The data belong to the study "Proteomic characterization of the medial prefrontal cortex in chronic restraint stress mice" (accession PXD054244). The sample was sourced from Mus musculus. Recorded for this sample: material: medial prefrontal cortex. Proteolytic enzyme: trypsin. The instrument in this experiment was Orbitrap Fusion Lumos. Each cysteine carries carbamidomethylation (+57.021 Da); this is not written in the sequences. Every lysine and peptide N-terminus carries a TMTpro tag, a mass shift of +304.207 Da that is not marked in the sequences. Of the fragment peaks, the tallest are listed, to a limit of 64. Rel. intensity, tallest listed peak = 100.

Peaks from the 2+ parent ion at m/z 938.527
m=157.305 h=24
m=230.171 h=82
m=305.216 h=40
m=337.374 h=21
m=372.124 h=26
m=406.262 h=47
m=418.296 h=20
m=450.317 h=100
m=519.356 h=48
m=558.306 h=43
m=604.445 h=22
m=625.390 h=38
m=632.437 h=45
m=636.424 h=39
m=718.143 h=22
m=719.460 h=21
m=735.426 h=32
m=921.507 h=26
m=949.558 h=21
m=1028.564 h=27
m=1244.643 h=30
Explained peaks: {"y3 +SSK": 625.390, "y7": 1028.564, "y9 +SE": 1244.643, "b1 +T": 406.262, "b2 +L": 519.356, "b3 +L": 632.437, "b4 +S": 719.460, "b6 +ET": 949.558, "y4-H2O": 735.426, "a3": 604.445, "tag ion": 305.216}
Top hit: TLLSETSSQSSK
Confidence: 90%
Next best: -
Monoisotopic mass: 1875.0446 Da; Explained intensity: 48%; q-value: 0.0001; Taxon: Mus musculus